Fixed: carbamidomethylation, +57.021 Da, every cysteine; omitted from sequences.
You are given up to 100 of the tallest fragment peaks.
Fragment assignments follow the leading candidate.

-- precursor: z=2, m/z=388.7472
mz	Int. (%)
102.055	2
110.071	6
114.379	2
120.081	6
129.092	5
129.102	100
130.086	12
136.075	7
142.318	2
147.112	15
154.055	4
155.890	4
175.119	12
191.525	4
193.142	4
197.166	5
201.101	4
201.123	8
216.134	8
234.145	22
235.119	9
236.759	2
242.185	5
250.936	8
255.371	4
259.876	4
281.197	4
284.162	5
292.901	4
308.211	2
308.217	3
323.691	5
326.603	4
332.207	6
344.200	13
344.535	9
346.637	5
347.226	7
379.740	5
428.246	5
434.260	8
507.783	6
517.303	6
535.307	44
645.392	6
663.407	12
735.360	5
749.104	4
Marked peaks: 147.112 = y1 +K, 234.145 = y2 +S, 347.226 = y3 +I, 434.260 = y4 +S, 535.307 = y5 +T, 663.407 = y6 +K, 332.207 = y6^2, 242.185 = b2 +LK, 129.102 = y1-H2O, 130.086 = y1-NH3, 216.134 = y2-H2O, 517.303 = y5-H2O, 645.392 = y6-H2O, 323.691 = y6-NH3^2, 379.740 = p-H2O^2
Potential peptides: {"LKTSISK": "99%"}
Modified residues: none | Calculated mass: 775.4804 Da | Residues the ladder does not order: none

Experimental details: Sample details: run type: standard. Note that fragmentation was by HCD. These are synthetic peptides, not a digest.